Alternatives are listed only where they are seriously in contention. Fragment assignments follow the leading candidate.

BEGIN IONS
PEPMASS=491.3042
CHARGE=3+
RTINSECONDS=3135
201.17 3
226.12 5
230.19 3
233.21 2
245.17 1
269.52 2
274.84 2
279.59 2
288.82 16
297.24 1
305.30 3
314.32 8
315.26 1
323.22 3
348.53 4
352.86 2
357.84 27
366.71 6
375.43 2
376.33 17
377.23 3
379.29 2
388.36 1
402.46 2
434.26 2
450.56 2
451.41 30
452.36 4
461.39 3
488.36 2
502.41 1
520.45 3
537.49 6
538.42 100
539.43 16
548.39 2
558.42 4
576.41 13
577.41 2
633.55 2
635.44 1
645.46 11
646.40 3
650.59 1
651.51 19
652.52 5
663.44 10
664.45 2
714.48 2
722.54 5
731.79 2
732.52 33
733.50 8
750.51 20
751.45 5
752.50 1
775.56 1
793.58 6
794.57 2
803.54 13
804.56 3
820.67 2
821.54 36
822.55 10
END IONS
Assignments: 451.41 = y1; 538.42 = y2; 651.51 = y3; 722.54 = y4; 376.33 = b1; 576.41 = b3; 288.82 = b3^2; 663.44 = b4; 750.51 = b5; 821.54 = b6; 520.45 = y2-H2O; 558.42 = b3-H2O; 645.46 = b4-H2O; 323.22 = b4-H2O^2; 732.52 = b5-H2O; 803.54 = b6-H2O; 461.39 = a2; 377.23 = b1 isotope; 452.36 = y1 isotope; 539.43 = y2 isotope; 577.41 = b3 isotope; 646.40 = b4-H2O isotope; 652.52 = y3 isotope; 664.45 = b4 isotope; 733.50 = b5-H2O isotope; 751.45 = b5 isotope; 804.56 = b6-H2O isotope; 822.55 = b6 isotope
Ranking:
1) (+304.21)-AISSSAISK(+304.21), high
Formula: C52[13C]14H116N12[15N]4O20
Calculated mass: 1470.8903 Da
Precursor mass error: +0.3 ppm
Share of listed intensity explained: 77%
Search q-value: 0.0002
Protein: Cleavage and polyadenylation specificity factor subunit 7 (CPSF7, Q8N684)
Residues whose order the peaks leave open: I2-S3

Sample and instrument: The origin of the sample is Homo sapiens. Proteolysis: trypsin. Data were collected with HCD fragmentation on Orbitrap Eclipse. Fragment tolerance: 0.5 m/z.